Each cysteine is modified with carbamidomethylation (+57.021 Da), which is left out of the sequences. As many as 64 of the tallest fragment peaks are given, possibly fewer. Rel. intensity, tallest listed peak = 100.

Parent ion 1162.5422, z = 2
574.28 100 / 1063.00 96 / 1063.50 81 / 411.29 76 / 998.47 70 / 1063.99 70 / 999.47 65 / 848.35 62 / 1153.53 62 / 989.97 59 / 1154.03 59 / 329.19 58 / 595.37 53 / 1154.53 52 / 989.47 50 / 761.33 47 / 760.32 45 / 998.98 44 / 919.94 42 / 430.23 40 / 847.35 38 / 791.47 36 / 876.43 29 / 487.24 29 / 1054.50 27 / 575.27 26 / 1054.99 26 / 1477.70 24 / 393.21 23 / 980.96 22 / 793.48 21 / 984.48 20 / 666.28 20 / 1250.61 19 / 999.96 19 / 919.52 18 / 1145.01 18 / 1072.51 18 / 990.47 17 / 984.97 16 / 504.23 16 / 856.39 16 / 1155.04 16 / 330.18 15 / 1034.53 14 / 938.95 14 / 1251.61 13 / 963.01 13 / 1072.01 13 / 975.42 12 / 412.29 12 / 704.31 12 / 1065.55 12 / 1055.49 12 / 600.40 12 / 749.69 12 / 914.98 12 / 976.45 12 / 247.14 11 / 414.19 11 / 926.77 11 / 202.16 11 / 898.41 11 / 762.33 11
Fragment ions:
m/z 329.19: y_2 +FY
m/z 430.23: y_3 +T
m/z 487.24: y_4 +G
m/z 574.28: y_5 +S
m/z 760.32: y_7 +GE
m/z 847.35: y_8 +S
m/z 411.29: b_4
m/z 595.37: b_6 +PS
m/z 791.47: b_8 +PV
m/z 919.52: b_9 +Q
m/z 1034.53: b_10 +D
m/z 1250.61: b_12 +SE
m/z 1477.70: b_14 +NL
m/z 393.21: b_4-H2O
m/z 1153.53: precursor-H2O(2+)
m/z 412.29: b_4 isotope
m/z 575.27: y_5 isotope
m/z 1251.61: b_12 isotope
Top hit: TVPLPSPVQDSENLSGESGTFY
How sure: 0.99
PTMs: none; Calculated mass: 2323.0856 Da; Precursor error: -6.8 ppm; Intensity explained: 34%; Bond coverage: 12 of 21; Source protein: Microtubule-associated protein 2 (MAP2, P11137); Location: 876-897; Taxon: Homo sapiens; Observed mass: 2323.070 Da; Order not fixed by the main ion series: T1-L4, P5-S6, P7-V8, S11-E12, N13-L14, G16-E17, F21-Y22

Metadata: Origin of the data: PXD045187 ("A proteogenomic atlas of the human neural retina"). The sample comes from Homo sapiens. Conditions of this sample: material: neural retina; clinical group: healthy (no visual impairment). Digest: chymotrypsin. Measured on timsTOF Pro 2. Fragment masses are of low resolution, good to about 0.5 m/z.